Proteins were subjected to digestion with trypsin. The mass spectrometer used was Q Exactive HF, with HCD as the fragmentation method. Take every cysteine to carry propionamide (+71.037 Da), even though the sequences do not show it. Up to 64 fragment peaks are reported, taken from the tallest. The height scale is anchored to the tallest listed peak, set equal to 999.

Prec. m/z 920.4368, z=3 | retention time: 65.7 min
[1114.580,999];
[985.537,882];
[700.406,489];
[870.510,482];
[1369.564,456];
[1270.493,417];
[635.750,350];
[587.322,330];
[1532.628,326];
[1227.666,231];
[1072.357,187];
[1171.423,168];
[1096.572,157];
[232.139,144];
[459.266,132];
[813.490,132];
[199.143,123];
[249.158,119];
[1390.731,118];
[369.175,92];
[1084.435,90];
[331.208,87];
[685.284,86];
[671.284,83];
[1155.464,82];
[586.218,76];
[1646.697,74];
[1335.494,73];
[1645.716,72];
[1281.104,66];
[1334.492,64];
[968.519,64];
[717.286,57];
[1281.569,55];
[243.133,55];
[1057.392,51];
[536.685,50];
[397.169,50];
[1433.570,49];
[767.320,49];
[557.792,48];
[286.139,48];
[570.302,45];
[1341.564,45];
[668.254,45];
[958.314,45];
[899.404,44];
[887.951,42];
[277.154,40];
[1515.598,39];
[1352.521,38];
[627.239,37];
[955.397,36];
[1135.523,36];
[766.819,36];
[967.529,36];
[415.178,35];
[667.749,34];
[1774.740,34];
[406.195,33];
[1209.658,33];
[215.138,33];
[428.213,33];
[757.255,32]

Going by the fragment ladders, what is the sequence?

At charge 3+, a precursor m/z of 920.4368 gives a neutral mass of 2758.289 Da.

y ions, from the C-terminus, starting at water plus a proton (19.018):
y2 232.139: +213.121 = maybe G + R, or N + V; order not shown
y3 331.208: +99.069 = V
y4 459.266: +128.058 = Q
y5 587.322: +128.056 = Q
y6 700.406: +113.084 = L/I
y7 813.490: +113.084 = L/I
y8 870.510: +57.020 = G
y9 985.537: +115.027 = a gap consistent with D
y10 1114.580: +129.043 = E
y11 1227.666: +113.086 = L/I
y12 1390.731: +163.065 = Y
Gap from the last y ion to MH+: 1368.56 = a gap of unknown composition

The b series goes from the N-terminus, and its starting value is a proton (1.007):
b2 199.143: +198.136 = a gap consistent with V + V
b4 428.213: +229.070 = maybe D + N; order not shown
b6 717.286: +289.073 = maybe C(+71.04) + D; order not shown
b8 955.397: +238.111 = maybe H + T; order not shown
b9 1084.435: +129.038 = E
b10 1155.464: +71.029 = A
b11 1270.493: +115.029 = D
b12 1369.564: +99.071 = V
b13 1532.628: +163.064 = Y
b14 1645.716: +113.088 = L/I
b15 1774.740: +129.024 = E

Reading, N- to C-terminus: {198.136}{229.070}{289.073}{238.111}EADVYLE{115.027}GLLQQV{213.121} (unresolved stretches are given as masses). Mass does not tell L from I, so L stands for either.

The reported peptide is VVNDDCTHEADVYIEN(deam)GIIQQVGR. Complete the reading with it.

198.136: VV, 198.137 by calculation
229.070: ND, 229.070 by calculation
289.073: DC(pam), 289.073 by calculation
238.111: TH, 238.107 by calculation
115.027: N(deam), 115.027 by calculation
213.121: GR, 213.123 by calculation
The peptide's calculated mass is 2758.287 Da.

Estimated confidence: 99%
Peak labels:
  232.139 y2
  331.208 y3
  459.266 y4
  587.322 y5
  700.406 y6
  813.490 y7
  870.510 y8
  985.537 y9
  1114.580 y10
  557.792 y10++
  1227.666 y11
  1390.731 y12
  199.143 b2
  428.213 b4
  717.286 b6
  955.397 b8
  1084.435 b9
  1155.464 b10
  1270.493 b11
  635.750 b11++
  1369.564 b12
  685.284 b12++
  1532.628 b13
  766.819 b13++
  1645.716 b14
  1774.740 b15
  570.302 y5-NH3
  968.519 y9-NH3
  1096.572 y10-H2O
  1209.658 y11-H2O
  627.239 b11-NH3++
  1352.521 b12-NH3
  1515.598 b13-NH3
  1341.564 a12
  215.138 internal-IE-CO
  243.133 internal-IE
  249.158 internal-YI-CO
  277.154 internal-YI
  286.139 internal-ADV
  406.195 internal-YIE
  415.178 internal-EADV
  767.320 b13++ isotope